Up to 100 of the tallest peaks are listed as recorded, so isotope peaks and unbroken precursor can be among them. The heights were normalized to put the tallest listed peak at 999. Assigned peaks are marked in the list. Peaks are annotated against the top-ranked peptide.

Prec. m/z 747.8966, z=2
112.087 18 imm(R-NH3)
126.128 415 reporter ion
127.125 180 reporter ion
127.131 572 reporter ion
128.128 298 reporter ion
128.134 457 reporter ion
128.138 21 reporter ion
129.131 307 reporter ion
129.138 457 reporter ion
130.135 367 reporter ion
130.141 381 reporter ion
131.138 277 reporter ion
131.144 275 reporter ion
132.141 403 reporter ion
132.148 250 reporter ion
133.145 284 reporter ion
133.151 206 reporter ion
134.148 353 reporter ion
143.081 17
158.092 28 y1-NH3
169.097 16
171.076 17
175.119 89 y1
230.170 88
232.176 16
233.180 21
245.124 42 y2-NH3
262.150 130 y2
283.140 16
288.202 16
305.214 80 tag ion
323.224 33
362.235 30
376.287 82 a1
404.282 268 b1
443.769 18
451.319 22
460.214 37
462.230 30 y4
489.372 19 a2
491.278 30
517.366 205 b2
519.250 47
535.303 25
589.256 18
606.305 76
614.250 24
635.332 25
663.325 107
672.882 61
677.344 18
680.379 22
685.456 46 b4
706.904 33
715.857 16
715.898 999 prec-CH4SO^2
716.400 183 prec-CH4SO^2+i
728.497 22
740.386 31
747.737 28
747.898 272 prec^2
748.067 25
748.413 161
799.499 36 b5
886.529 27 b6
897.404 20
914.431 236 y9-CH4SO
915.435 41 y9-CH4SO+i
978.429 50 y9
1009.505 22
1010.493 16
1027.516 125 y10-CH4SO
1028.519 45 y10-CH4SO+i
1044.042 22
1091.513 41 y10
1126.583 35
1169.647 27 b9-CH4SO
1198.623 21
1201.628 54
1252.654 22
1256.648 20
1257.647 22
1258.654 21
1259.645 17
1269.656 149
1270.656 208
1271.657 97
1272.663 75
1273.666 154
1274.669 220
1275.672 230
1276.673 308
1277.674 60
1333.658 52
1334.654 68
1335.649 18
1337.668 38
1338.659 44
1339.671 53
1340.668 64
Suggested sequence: (tmtpro)-VLPANSM(ox)AESR
Chance of being right: 99%
Molecular formula: C56[13C]7H108N16[15N]2O21S | Share of listed intensity explained: 73% | Cleavages seen: 8 of 10 | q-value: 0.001 | Protein: Plasma membrane calcium-transporting ATPase 4 (ATP2B4, P23634) | Observed mass: 1493.779 Da

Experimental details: Species of origin: Homo sapiens. The proteins underwent trypsin digestion. Run on Orbitrap Exploris 480, fragmented with HCD.